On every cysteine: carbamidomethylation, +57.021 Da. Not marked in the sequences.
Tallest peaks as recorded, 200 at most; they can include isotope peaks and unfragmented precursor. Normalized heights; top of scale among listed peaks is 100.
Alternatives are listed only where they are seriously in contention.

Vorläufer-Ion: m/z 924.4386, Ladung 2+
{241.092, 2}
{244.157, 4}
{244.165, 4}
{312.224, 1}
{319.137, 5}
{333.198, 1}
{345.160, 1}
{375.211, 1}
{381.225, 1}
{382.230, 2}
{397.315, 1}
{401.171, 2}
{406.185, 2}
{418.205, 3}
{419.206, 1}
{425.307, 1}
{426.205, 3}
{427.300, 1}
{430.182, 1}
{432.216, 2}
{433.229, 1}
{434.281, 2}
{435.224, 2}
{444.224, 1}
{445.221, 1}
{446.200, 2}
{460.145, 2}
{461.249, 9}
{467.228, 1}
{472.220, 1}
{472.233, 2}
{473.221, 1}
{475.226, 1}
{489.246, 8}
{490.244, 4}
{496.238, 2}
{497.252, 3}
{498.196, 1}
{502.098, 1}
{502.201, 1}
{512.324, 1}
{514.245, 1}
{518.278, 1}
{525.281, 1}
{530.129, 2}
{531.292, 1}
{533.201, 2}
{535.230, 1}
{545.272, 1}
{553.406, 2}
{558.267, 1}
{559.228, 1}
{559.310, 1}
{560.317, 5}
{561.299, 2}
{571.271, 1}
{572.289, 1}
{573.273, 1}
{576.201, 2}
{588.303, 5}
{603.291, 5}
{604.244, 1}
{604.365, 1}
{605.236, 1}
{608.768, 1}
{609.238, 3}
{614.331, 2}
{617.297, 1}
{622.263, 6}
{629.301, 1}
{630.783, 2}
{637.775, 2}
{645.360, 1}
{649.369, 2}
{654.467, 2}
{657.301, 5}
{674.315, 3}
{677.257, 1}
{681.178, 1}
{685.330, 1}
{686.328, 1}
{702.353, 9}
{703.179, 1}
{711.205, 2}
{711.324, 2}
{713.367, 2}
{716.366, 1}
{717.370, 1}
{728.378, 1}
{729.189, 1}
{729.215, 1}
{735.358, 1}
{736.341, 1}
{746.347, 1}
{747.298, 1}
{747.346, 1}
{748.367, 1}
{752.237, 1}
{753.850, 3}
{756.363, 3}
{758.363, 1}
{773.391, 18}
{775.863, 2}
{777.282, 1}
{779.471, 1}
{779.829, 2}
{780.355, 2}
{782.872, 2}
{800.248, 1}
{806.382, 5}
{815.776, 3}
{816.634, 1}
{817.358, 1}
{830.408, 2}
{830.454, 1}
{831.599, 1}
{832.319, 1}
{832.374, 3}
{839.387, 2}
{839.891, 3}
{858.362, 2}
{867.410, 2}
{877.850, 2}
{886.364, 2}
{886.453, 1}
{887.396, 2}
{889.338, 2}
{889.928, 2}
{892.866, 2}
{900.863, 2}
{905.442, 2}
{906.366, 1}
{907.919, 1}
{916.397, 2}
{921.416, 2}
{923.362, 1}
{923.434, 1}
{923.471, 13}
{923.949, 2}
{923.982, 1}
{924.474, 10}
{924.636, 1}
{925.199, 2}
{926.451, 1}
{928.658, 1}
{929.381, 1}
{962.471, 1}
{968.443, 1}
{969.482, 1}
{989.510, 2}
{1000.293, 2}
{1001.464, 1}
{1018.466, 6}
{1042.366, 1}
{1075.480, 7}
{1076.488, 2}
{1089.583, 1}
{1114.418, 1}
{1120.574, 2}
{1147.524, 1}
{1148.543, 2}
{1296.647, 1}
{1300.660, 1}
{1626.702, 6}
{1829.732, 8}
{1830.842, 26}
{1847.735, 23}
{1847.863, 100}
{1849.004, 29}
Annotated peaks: y(2) = 244.165, y(3) = 381.225, y(6) = 806.382, y(7) = 921.416, y(8) = 1018.466, y(9) = 1075.480, y(11) 2+ = 630.783, y(13) 2+ = 753.850, y(15) 2+ = 839.387, b(5) = 489.246, b(6) = 588.303, b(7) = 702.353, b(8) = 773.391, b(9) = 830.408, y(11)-NH3 2+ = 622.263, b(5)-NH3 = 472.220, b(7)-NH3 = 685.330, b(8)-NH3 = 756.363, a(5) = 461.249, a(6) = 560.317, precursor = 1847.863, b(5) M+1 = 490.244, b(7)-NH3 M+1 = 686.328, y(15) 2+ M+1 = 839.891, y(9) M+1 = 1076.488
Candidate: AVNGFVNAGPDFYDHPK
Chance of being right: 0.99
Mods: none | Bond coverage: 11 of 16 | Protein: Endoribonuclease L-PSP (Amuc_1705, B2UMG7) | Species: Akkermansia muciniphila | Neutral mass: 1846.863 Da | Peptide ends: one end was not made by the enzyme | Residues the ladder does not order: A1-V2, N3-G4, F12-D14, P16-K17

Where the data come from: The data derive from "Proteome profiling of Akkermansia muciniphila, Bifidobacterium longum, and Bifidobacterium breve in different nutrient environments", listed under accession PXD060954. The material is from Akkermansia muciniphila ATCC BAA-835. Recorded for this sample: strain: ATCC BAA-835; treatment: monoculture; medium: BHI base medium; material: cell pellet; time: 24 h. The protease here was trypsin. Tandem mass spectra were obtained on timsTOF Pro.